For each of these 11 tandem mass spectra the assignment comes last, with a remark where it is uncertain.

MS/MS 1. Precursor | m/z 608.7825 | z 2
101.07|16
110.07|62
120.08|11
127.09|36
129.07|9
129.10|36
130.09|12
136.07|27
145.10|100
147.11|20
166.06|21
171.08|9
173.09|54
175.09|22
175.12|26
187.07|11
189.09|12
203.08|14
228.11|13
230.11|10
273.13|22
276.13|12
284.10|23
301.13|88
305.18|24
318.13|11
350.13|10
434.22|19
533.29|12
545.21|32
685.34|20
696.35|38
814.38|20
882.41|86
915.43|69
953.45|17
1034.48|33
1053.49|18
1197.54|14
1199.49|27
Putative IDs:
* YHTEHEMLR at M+1 (high)
Mods: none; Matched intensity: 33%; Bond coverage: 4 of 8; Residues the ladder does not order: Y1-H2, H5-L8
Interpreted peaks:
101.07|16 none
110.07|62 imm H
120.08|11 none
127.09|36 none
129.07|9 none
129.10|36 none
130.09|12 none
136.07|27 imm Y
145.10|100 none
147.11|20 none
166.06|21 none
171.08|9 none
173.09|54 none
175.09|22 none
175.12|26 y1
187.07|11 none
189.09|12 none
203.08|14 none
228.11|13 none
230.11|10 none
273.13|22 a2
276.13|12 none
284.10|23 none
301.13|88 b2
305.18|24 none
318.13|11 none
350.13|10 none
434.22|19 none
533.29|12 none
545.21|32 none
685.34|20 y5
696.35|38 none
814.38|20 y6
882.41|86 none
915.43|69 y7
953.45|17 none
1034.48|33 y8-H2O
1053.49|18 none
1197.54|14 none
1199.49|27 none

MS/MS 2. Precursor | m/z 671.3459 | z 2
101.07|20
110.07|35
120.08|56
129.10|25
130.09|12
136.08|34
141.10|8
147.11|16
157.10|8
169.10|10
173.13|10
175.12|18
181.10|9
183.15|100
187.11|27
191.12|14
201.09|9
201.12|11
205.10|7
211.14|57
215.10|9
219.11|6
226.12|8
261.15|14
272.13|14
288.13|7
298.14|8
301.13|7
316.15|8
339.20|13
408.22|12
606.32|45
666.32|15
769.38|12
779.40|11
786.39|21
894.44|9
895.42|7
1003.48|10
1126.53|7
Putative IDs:
* PLQSFYPTFNK (high)
Mods: none; Precursor error: +0.6 ppm; Matched intensity: 58%; Bond coverage: 7 of 10; Residues the ladder does not order: P1-L2, S4-F5, P7-T8
Interpreted peaks:
101.07|20 imm Q
110.07|35 none
120.08|56 imm F
129.10|25 y1-H2O
130.09|12 y1-NH3
136.08|34 imm Y
141.10|8 none
147.11|16 y1
157.10|8 none
169.10|10 none
173.13|10 none
175.12|18 none
181.10|9 none
183.15|100 a2
187.11|27 none
191.12|14 none
201.09|9 none
201.12|11 none
205.10|7 none
211.14|57 b2
215.10|9 none
219.11|6 none
226.12|8 none
261.15|14 y2
272.13|14 none
288.13|7 none
298.14|8 none
301.13|7 none
316.15|8 none
339.20|13 b3
408.22|12 y3
606.32|45 y5
666.32|15 none
769.38|12 y6
779.40|11 none
786.39|21 none
894.44|9 none
895.42|7 none
1003.48|10 y8
1126.53|7 none

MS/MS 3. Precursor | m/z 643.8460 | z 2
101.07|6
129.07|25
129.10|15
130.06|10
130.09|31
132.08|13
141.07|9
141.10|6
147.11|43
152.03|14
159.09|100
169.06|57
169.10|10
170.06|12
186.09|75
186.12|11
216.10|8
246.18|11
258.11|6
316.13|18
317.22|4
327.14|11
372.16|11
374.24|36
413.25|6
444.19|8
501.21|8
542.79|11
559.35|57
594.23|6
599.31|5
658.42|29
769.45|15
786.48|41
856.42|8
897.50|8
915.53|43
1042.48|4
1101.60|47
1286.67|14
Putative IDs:
* GQWEQVK[Carbamidomethyl]GAVK (medium)
Interpreted peaks:
101.07|6 imm Q
129.07|25 int(GA)
129.10|15 y1-H2O
130.06|10 none
130.09|31 y1-NH3
132.08|13 none
141.07|9 none
141.10|6 none
147.11|43 y1
152.03|14 none
159.09|100 imm W
169.06|57 b2-NH3
169.10|10 none
170.06|12 none
186.09|75 b2
186.12|11 none
216.10|8 none
246.18|11 y2
258.11|6 int(EQ)
316.13|18 int(WE)
317.22|4 y3
327.14|11 none
372.16|11 b3
374.24|36 y4
413.25|6 int(QVK[Carbamidomethyl])
444.19|8 int(QWE)
501.21|8 b4
542.79|11 y9-NH3++
559.35|57 y5
594.23|6 none
599.31|5 none
658.42|29 y6
769.45|15 y7-NH3
786.48|41 y7
856.42|8 none
897.50|8 y8-H2O
915.53|43 y8
1042.48|4 none
1101.60|47 y9
1286.67|14 prec

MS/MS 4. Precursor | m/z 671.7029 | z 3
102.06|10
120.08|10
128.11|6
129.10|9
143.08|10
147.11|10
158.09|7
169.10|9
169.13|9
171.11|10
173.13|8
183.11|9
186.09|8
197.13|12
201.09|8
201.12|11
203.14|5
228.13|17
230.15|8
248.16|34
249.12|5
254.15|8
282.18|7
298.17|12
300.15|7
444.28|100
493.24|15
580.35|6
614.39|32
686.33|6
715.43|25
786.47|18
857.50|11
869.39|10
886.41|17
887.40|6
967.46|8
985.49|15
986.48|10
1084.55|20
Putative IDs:
* VTENEIAEVVAAATGIPVTK at M+1 (high)
Mods: none; Matched intensity: 78%; Bond coverage: 12 of 19; Residues the ladder does not order: V1-T2, E3-I6, A7-E8, G15-I16, P17-V18
Interpreted peaks:
102.06|10 imm E
120.08|10 none
128.11|6 none
129.10|9 y1-H2O
143.08|10 int(AA)
147.11|10 y1
158.09|7 none
169.10|9 none
169.13|9 int(PV-CO)
171.11|10 int(VA)
173.13|8 a2
183.11|9 b2-H2O
186.09|8 none
197.13|12 int(PV)
201.09|8 int(AE)
201.12|11 b2
203.14|5 none
228.13|17 none
230.15|8 y2-H2O
248.16|34 y2
249.12|5 none
254.15|8 none
282.18|7 none
298.17|12 int(PVT)
300.15|7 int(AEV)
444.28|100 y4
493.24|15 none
580.35|6 none
614.39|32 y6
686.33|6 b6
715.43|25 y7
786.47|18 y8
857.50|11 y9
869.39|10 b8-NH3
886.41|17 b8
887.40|6 none
967.46|8 b9-H2O
985.49|15 b9
986.48|10 none
1084.55|20 b10

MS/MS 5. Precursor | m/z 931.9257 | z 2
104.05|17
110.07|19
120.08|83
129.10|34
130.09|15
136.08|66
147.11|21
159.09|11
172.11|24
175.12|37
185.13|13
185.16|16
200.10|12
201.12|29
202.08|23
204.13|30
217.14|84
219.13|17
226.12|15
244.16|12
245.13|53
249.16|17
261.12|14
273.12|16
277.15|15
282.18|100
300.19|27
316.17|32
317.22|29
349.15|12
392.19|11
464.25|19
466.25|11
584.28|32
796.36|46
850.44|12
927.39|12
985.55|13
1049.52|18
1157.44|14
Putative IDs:
* LSVLYEDDMPDFFDR at M+1 (fairly high)
Mods: none; Matched intensity: 47%; Bond coverage: 7 of 14; Residues the ladder does not order: L1-S2, L4-E6, P10-D11, F12-D14
Interpreted peaks:
104.05|17 imm M
110.07|19 none
120.08|83 imm F
129.10|34 none
130.09|15 none
136.08|66 imm Y
147.11|21 none
159.09|11 none
172.11|24 none
175.12|37 y1
185.13|13 none
185.16|16 none
200.10|12 none
201.12|29 b2
202.08|23 none
204.13|30 none
217.14|84 none
219.13|17 none
226.12|15 none
244.16|12 none
245.13|53 none
249.16|17 int(LY-CO)
261.12|14 none
273.12|16 y2-NH3
277.15|15 int(LY)
282.18|100 b3-H2O
300.19|27 b3
316.17|32 none
317.22|29 none
349.15|12 none
392.19|11 none
464.25|19 none
466.25|11 none
584.28|32 y4
796.36|46 y6
850.44|12 none
927.39|12 y7
985.55|13 none
1049.52|18 none
1157.44|14 y9

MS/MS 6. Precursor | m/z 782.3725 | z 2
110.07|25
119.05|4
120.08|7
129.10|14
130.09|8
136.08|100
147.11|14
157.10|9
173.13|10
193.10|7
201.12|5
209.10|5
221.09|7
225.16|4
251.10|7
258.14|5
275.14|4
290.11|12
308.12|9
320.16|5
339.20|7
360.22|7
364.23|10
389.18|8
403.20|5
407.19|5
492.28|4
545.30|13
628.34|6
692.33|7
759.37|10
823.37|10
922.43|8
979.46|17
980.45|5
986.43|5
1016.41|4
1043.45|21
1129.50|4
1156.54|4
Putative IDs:
* VGYSLGYMM[Oxidation]GQNVK at M+1 (fairly high)
Mods: oxidation on M9; Matched intensity: 79%; Bond coverage: 10 of 13; Residues the ladder does not order: V1-G2, G10-Q11, N12-V13
Interpreted peaks:
110.07|25 none
119.05|4 none
120.08|7 none
129.10|14 a2
130.09|8 y1-NH3
136.08|100 imm Y
147.11|14 y1
157.10|9 b2
173.13|10 int(SL-CO)
193.10|7 int(GY-CO)
201.12|5 int(SL)
209.10|5 none
221.09|7 int(GY)
225.16|4 none
251.10|7 int(YS)
258.14|5 int(SLG)
275.14|4 none
290.11|12 int(GYS-H2O)
308.12|9 int(GYS)
320.16|5 b3
339.20|7 none
360.22|7 y3
364.23|10 none
389.18|8 b4-H2O
403.20|5 none
407.19|5 b4
492.28|4 none
545.30|13 y5
628.34|6 y6-CH4SO
692.33|7 y6
759.37|10 y7-CH4SO
823.37|10 y7
922.43|8 y8-CH4SO
979.46|17 y9-CH4SO
980.45|5 none
986.43|5 y8
1016.41|4 none
1043.45|21 y9
1129.50|4 none
1156.54|4 y10

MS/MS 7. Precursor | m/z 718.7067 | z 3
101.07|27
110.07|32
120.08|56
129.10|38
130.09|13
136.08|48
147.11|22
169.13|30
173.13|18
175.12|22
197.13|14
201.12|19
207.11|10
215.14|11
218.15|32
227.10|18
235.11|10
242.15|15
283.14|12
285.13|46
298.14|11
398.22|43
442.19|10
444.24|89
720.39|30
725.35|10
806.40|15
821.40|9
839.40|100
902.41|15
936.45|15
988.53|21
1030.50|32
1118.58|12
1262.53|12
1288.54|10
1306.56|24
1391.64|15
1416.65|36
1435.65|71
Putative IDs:
* FHLPTENPVAGNGVYLPEAK at M+1 (high)
Mods: none; Matched intensity: 65%; Bond coverage: 10 of 19; Residues the ladder does not order: F1-H2, P4-E6, A10-V14, Y15-L16, P17-E18
Interpreted peaks:
101.07|27 none
110.07|32 imm H
120.08|56 imm F
129.10|38 y1-H2O
130.09|13 y1-NH3
136.08|48 imm Y
147.11|22 y1
169.13|30 int(PV-CO)
173.13|18 none
175.12|22 none
197.13|14 int(PV)
201.12|19 y2-NH3
207.11|10 none
215.14|11 none
218.15|32 y2
227.10|18 int(PE)
235.11|10 none
242.15|15 none
283.14|12 none
285.13|46 b2
298.14|11 int(PEA)
398.22|43 b3
442.19|10 int(PTEN)
444.24|89 y4
720.39|30 y6
725.35|10 b6
806.40|15 none
821.40|9 b7-H2O
839.40|100 b7
902.41|15 none
936.45|15 b8
988.53|21 none
1030.50|32 none
1118.58|12 y11
1262.53|12 none
1288.54|10 none
1306.56|24 none
1391.64|15 none
1416.65|36 none
1435.65|71 none

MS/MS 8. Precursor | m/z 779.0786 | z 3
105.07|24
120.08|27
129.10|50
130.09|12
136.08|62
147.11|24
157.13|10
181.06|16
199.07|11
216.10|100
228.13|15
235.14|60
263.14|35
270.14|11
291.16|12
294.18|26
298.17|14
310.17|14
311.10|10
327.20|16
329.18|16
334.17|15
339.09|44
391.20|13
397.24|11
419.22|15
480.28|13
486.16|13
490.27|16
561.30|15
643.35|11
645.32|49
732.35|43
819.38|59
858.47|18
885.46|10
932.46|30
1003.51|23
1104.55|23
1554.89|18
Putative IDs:
* YVAGVAPSLVSSVTAISSPEQGSK at M+1 (high)
Mods: none; Matched intensity: 63%; Bond coverage: 15 of 23; Residues the ladder does not order: Y1-V2, P7-L9, V10-V13, P19-E20, G22-S23
Interpreted peaks:
105.07|24 none
120.08|27 none
129.10|50 y1-H2O
130.09|12 y1-NH3
136.08|62 imm Y
147.11|24 y1
157.13|10 none
181.06|16 none
199.07|11 none
216.10|100 none
228.13|15 int(VAG)
235.14|60 a2
263.14|35 b2
270.14|11 none
291.16|12 y3
294.18|26 none
298.17|14 int(PSL)
310.17|14 none
311.10|10 none
327.20|16 int(VAGV)
329.18|16 none
334.17|15 b3
339.09|44 none
391.20|13 b4
397.24|11 int(PSLV)
419.22|15 y4
480.28|13 none
486.16|13 none
490.27|16 b5
561.30|15 b6
643.35|11 none
645.32|49 y6
732.35|43 y7
819.38|59 y8
858.47|18 b9
885.46|10 none
932.46|30 y9
1003.51|23 y10
1104.55|23 y11
1554.89|18 none

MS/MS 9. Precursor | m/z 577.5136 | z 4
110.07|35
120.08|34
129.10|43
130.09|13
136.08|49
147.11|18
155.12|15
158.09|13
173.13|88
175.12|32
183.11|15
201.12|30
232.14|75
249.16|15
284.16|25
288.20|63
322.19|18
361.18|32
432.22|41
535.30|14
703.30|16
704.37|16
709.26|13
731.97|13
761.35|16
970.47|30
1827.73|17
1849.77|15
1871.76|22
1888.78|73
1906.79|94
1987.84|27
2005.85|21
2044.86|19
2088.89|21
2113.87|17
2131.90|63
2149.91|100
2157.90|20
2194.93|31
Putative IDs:
* ISTVGYGYDRPIADNNTAEGR plus a calcium ion in place of two protons (+37.947 Da), site not determined (fairly high)
Interpreted peaks:
110.07|35 none
120.08|34 none
129.10|43 none
130.09|13 none
136.08|49 imm Y
147.11|18 none
155.12|15 none
158.09|13 y1-NH3
173.13|88 a2
175.12|32 y1
183.11|15 b2-H2O
201.12|30 b2
232.14|75 y2
249.16|15 none
284.16|25 b3-H2O
288.20|63 none
322.19|18 none
361.18|32 y3
432.22|41 y4
535.30|14 none
703.30|16 none
704.37|16 none
709.26|13 none
731.97|13 none
761.35|16 y7
970.47|30 none
1827.73|17 none
1849.77|15 y16
1871.76|22 none
1888.78|73 y17-H2O
1906.79|94 y17
1987.84|27 y18-H2O
2005.85|21 y18
2044.86|19 none
2088.89|21 y19-H2O
2113.87|17 none
2131.90|63 none
2149.91|100 none
2157.90|20 none
2194.93|31 none

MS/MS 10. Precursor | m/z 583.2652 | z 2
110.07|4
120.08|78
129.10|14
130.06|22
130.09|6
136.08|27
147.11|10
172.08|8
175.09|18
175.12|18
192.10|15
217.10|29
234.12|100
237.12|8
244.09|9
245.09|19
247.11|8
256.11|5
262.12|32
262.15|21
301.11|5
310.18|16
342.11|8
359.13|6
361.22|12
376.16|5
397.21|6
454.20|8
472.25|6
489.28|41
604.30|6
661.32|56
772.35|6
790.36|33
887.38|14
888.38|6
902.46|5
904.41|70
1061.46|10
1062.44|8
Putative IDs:
* NFNEGDQVSR (high)
Mods: none; Precursor error: -0.1 ppm; Matched intensity: 69%; Bond coverage: 8 of 9; Residues the ladder does not order: N1-F2
Interpreted peaks:
110.07|4 none
120.08|78 imm F
129.10|14 none
130.06|22 none
130.09|6 none
136.08|27 none
147.11|10 none
172.08|8 none
175.09|18 none
175.12|18 y1
192.10|15 none
217.10|29 none
234.12|100 a2
237.12|8 none
244.09|9 int(NE)
245.09|19 b2-NH3
247.11|8 none
256.11|5 none
262.12|32 b2
262.15|21 y2
301.11|5 int(NEG)
310.18|16 none
342.11|8 none
359.13|6 b3-NH3
361.22|12 y3
376.16|5 b3
397.21|6 none
454.20|8 none
472.25|6 y4-NH3
489.28|41 y4
604.30|6 y5
661.32|56 y6
772.35|6 y7-H2O
790.36|33 y7
887.38|14 y8-NH3
888.38|6 none
902.46|5 none
904.41|70 y8
1061.46|10 none
1062.44|8 none

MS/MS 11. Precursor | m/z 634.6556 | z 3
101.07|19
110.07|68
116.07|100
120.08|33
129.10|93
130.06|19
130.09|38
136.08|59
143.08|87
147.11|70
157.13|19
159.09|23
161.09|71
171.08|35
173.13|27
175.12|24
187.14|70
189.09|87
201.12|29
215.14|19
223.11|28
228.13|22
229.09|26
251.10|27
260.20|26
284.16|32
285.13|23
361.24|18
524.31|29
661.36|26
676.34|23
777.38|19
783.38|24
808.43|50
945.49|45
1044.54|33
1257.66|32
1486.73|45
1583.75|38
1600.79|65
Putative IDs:
* STINNN[Deamidated]NVVHFHYTLK (very low)
* STIN[Deamidated]NNNVVHFHYTLK (very low)
* STINN[Deamidated]NNVVHFHYTLK (very low)
* STINNNN[Deamidated]VVHFHYTLK (very low)
Interpreted peaks for the leading candidate:
101.07|19 none
110.07|68 imm H
116.07|100 none
120.08|33 imm F
129.10|93 y1-H2O
130.06|19 none
130.09|38 y1-NH3
136.08|59 imm Y
143.08|87 none
147.11|70 y1
157.13|19 none
159.09|23 none
161.09|71 a2
171.08|35 b2-H2O
173.13|27 none
175.12|24 none
187.14|70 int(TI-CO)
189.09|87 b2
201.12|29 none
215.14|19 int(TI)
223.11|28 none
228.13|22 int(IN)
229.09|26 int(NN)
251.10|27 none
260.20|26 y2
284.16|32 b3-H2O
285.13|23 int(HF)
361.24|18 y3
524.31|29 y4
661.36|26 y5
676.34|23 none
777.38|19 none
783.38|24 none
808.43|50 y6
945.49|45 y7
1044.54|33 y8
1257.66|32 y10
1486.73|45 y12
1583.75|38 y13-NH3
1600.79|65 y13

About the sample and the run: Proteolysis: trypsin. The instrument in this experiment was Q Exactive. Fragment peaks have been charge-reduced to 1+ wherever their charge could be determined.